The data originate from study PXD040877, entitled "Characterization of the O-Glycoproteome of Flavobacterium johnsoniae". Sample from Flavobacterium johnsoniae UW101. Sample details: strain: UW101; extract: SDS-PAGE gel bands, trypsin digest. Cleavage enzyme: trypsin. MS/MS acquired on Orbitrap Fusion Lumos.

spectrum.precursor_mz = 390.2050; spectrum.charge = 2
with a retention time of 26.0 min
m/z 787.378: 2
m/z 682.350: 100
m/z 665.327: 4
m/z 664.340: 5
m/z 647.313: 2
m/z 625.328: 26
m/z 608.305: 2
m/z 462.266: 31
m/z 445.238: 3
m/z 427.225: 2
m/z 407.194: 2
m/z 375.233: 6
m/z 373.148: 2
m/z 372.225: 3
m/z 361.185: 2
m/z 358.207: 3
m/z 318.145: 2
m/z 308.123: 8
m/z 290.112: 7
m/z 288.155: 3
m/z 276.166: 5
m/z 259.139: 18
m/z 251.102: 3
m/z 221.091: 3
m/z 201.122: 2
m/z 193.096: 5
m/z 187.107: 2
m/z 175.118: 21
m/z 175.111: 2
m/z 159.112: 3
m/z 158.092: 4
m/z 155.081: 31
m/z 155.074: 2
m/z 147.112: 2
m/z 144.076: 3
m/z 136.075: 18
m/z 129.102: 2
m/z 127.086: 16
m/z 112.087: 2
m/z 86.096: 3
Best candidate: PGYSVTR (0.99)
PTMs: none
Formula: C34H54N10O11
Calculated mass: 778.3974 Da
Bond coverage: 6 of 6
Termini: one end was not made by the enzyme
Explained peaks: 682.350 y6, 155.081 b2, 462.266 y4, 625.328 y5, 175.118 y1, 136.075 Y immonium, 259.139 y2-NH3, 127.086 a2, 308.123 internal GYS, 290.112 internal GYS-H2O, 375.233 y3, 664.340 y6-H2O, 276.166 y2, 193.096 internal GY-CO, 158.092 y1-NH3, 665.327 y6-NH3, 358.207 y3-NH3, 221.091 internal GY, 445.238 y4-NH3, 288.155 internal SVT, 251.102 internal YS, 159.112 internal SV-CO, 187.107 internal SV, 608.305 y5-NH3, 201.122 internal VT, 112.087 R-NH3 immonium, 318.145 b3, 407.194 internal GYSV